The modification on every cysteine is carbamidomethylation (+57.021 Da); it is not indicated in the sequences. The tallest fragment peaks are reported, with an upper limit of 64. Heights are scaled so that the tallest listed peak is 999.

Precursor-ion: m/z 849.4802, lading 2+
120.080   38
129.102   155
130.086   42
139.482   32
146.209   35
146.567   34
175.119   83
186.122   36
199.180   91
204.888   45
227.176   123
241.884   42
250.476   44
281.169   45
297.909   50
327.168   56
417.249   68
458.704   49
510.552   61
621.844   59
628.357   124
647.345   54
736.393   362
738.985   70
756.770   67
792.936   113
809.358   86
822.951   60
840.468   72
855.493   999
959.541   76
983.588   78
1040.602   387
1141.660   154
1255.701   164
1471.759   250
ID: ILSENTGKPLEVIER
Confidence: 0.99
Close rivals: nothing close
Modified residues: none | Mass error: +5.8 ppm | Matched intensity: 66% | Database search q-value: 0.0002 | Protein match: ATP-dependent Clp protease proteolytic subunit (clpP, B0MBM2) | Protein positions: 153-167 | Species: Anaerostipes caccae | Precursor neutral mass: 1696.946 Da | Order taken from the database: S3-E4, P9-V12, I13-E14
Annotated peaks:
ion	m/z
y1	175.119
internal-GK	186.122
a2	199.180
b2	227.176
y3	417.249
y11^2+	628.357
y13^2+	736.393
y14^2+	792.936
precursor-18^2+	840.468
y7	855.493
y8	983.588
y9	1040.602
y10	1141.660
y11	1255.701

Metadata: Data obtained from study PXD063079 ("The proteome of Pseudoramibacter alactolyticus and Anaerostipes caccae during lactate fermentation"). The study covers Anaerostipes caccae and Pseudoramibacter alactolyticus. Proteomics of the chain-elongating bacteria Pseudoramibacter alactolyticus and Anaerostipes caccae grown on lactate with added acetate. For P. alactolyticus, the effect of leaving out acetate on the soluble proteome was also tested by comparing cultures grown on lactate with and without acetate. Sample details: material: cells; time: mid-exponential phase. Proteolysis was carried out with trypsin. Acquisition: HCD on Q Exactive.